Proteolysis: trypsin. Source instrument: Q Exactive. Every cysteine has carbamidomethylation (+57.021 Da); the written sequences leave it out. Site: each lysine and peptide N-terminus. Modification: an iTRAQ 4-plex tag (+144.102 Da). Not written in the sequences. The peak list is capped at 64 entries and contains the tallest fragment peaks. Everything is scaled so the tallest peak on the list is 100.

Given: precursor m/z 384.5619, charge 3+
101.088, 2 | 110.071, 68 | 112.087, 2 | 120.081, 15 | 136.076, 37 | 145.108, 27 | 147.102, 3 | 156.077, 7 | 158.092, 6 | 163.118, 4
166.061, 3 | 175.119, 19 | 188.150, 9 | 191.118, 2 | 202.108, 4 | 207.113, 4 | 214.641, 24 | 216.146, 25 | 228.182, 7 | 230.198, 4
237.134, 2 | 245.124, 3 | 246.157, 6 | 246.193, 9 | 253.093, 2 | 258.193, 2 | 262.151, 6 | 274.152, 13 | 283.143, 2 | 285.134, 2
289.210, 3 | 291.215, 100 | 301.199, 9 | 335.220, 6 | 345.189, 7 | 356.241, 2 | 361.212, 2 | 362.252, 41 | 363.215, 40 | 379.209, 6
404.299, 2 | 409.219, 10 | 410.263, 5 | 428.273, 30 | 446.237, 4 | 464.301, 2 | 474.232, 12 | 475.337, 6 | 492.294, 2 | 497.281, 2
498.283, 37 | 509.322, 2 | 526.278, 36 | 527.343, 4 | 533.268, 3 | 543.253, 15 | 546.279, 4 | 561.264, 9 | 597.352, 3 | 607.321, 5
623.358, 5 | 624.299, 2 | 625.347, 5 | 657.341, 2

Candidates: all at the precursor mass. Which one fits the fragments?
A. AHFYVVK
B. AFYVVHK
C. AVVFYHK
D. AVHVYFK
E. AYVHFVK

Choice B (AFYVVHK).

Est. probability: 90%
Ion assignments: immonium H = 110.071, immonium F = 120.081, immonium Y = 136.076, cleaved tag = 145.108, a1 = 188.150, y2++ = 214.641, b1 = 216.146, internal-VH = 237.134, y1 = 291.215, a2 = 335.220, b2 = 363.215, y2-H2O = 410.263, y2 = 428.273, a3 = 498.283, b3 = 526.278, y3 = 527.343, a4 = 597.352, b4 = 625.347